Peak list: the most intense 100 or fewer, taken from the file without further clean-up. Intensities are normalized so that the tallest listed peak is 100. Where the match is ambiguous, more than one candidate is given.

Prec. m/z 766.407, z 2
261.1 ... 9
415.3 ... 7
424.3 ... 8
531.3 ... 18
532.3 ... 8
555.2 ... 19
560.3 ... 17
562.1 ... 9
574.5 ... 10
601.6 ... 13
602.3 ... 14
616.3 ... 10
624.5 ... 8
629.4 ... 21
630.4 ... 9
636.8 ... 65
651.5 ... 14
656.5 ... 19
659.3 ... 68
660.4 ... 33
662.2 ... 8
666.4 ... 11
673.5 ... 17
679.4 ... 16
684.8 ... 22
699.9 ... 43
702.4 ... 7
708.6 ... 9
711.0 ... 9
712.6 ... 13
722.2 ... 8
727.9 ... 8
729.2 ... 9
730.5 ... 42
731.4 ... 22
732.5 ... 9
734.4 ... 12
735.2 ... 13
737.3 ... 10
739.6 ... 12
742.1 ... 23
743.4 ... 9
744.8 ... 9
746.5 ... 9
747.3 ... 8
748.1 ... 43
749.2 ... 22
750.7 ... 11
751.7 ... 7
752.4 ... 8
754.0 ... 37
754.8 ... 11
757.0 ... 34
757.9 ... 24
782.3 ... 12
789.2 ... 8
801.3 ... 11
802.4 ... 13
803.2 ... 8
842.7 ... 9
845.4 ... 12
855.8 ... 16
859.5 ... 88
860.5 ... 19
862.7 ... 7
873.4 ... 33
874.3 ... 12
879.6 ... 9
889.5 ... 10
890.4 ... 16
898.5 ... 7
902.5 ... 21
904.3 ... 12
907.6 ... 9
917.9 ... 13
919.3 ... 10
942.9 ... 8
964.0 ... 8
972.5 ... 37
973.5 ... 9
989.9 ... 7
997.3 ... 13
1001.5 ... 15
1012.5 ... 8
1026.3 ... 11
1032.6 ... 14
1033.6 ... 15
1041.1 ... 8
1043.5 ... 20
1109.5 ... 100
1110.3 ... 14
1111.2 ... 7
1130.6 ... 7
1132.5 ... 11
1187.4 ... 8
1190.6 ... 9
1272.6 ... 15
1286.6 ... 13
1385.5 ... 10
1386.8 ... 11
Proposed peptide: VLEM(+15.99)AIEAGADAVVK
Confidence in the match: very strong, 99%
Mods: oxidation on M4
Explained intensity: 33%
Bonds covered: 9 of 14
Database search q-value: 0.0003
From protein: 3,4-dihydroxy-2-butanone kinase (KP509_04G100300, A0A8T2UVN3)
Order not fixed by the main ion series: V1-E3, D11-V13, V14-K15
Peak identities:
531.3  y(5)
602.3  y(6)
659.3  y(7)
730.5  y(8)
859.5  y(9)
972.5  y(10)
1043.5  y(11)
1190.6  y(12)
560.3  b(5)
673.5  b(6)
802.4  b(7)
873.4  b(8)
1001.5  b(10)
1286.6  b(13)
757.0  precursor-H2O²⁺
660.4  y(7) iso1
731.4  y(8) iso1
803.2  b(7) iso1
860.5  y(9) iso1
874.3  b(8) iso1
973.5  y(10) iso1

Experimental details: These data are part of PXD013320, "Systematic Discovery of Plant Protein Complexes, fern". Species of origin: Ceratopteris richardii. Protease used: trypsin. Measurements were performed with Orbitrap Fusion as the instrument. Fragments were measured at unit resolution, so match them within 0.5 m/z.